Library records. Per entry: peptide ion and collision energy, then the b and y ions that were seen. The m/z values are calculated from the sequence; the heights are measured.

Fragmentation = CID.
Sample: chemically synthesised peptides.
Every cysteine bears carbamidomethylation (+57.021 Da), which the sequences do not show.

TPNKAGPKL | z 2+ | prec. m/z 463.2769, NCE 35
  199.108 8 b_2
  243.158 3 y_5++
  260.197 2 y_2
  333.682 1 b_7++
  357.250 4 y_3
  364.227 23 y_7++
  397.730 80 b_8++
  412.753 78 y_8++
  414.271 11 y_4
  441.246 100 b_4
  485.308 15 y_5
  512.283 5 b_5
  569.304 5 b_6
  613.403 9 y_6
  666.357 2 b_7
  727.446 19 y_7
  794.452 2 b_8
  824.499 2 y_8

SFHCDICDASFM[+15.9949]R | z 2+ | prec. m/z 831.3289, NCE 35
  322.154 3 y_2
  372.167 20 b_3
  469.223 5 y_3
  518.187 2 b_8++
  532.197 11 b_4
  553.705 1 b_9++
  556.255 24 y_4
  627.292 50 y_5
  645.749 4 y_10++
  647.224 38 b_5
  670.755 3 b_11++
  714.279 100 y_11++
  742.319 25 y_6
  744.273 1 b_12++
  760.308 28 b_6
  787.813 11 y_12++
  902.349 39 y_7
  920.339 10 b_7
  1015.434 22 y_8
  1035.366 40 b_8
  1106.403 21 b_9
  1130.460 27 y_9
  1193.435 7 b_10
  1290.491 38 y_10
  1340.503 3 b_11
  1427.550 3 y_11
  1487.539 5 b_12

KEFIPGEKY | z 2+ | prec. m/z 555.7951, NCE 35
  182.081 4 y_1
  258.145 17 b_2
  310.176 9 y_2
  405.213 4 b_3
  496.240 4 y_4
  518.297 62 b_4
  593.293 100 y_5
  615.350 3 b_5
  672.372 2 b_6
  706.377 9 y_6
  801.414 39 b_7
  853.445 25 y_7
  929.509 15 b_8
  982.488 39 y_8

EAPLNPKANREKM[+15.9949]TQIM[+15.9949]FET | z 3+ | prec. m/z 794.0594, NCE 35
  249.108 1 y_2
  396.177 3 y_3
  525.267 4 b_5
  543.212 4 y_4
  610.823 3 b_11++
  645.291 8 y_10++
  656.296 1 y_5
  674.870 4 b_12++
  723.342 3 y_11++
  748.388 100 b_13++
  750.414 3 b_7
  780.363 1 y_12++
  784.355 1 y_6
  815.882 3 y_13++
  821.452 1 b_8
  862.941 8 b_15++
  879.929 1 y_14++
  885.402 3 y_7
  919.483 22 b_16++
  928.456 50 y_15++
  935.495 3 b_9
  985.477 16 y_16++
  993.001 22 b_17++
  1032.438 9 y_8
  1042.019 5 y_17++
  1066.535 13 b_18++
  1090.546 43 y_18++
  1091.596 17 b_10
  1131.056 8 b_19++

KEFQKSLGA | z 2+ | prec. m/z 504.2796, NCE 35
  147.076 3 y_2
  258.145 11 b_2
  260.160 7 y_3
  331.187 2 b_5++
  347.193 7 y_4
  374.703 2 b_6++
  375.711 2 y_7++
  405.213 23 b_3
  431.245 51 b_7++
  440.232 3 y_8++
  459.756 68 b_8++
  475.287 31 y_5
  533.272 17 b_4
  603.346 16 y_6
  661.367 39 b_5
  748.399 9 b_6
  750.414 96 y_7
  861.483 26 b_7
  879.457 100 y_8

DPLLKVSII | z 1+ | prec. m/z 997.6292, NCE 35
  326.171 14 b_3
  439.255 29 b_4
  559.381 11 y_5
  567.350 11 b_5
  666.419 58 b_6
  672.465 9 y_6
  753.451 26 b_7
  785.549 4 y_7
  866.535 100 b_8
  882.602 76 y_8

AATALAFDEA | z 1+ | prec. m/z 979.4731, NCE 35
  334.124 1 y_3
  428.250 8 b_5
  481.193 22 y_4
  499.287 24 b_6
  552.230 9 y_5
  646.356 31 b_7
  665.314 12 y_6
  736.351 6 y_7
  761.383 42 b_8
  837.399 8 y_8
  890.425 100 b_9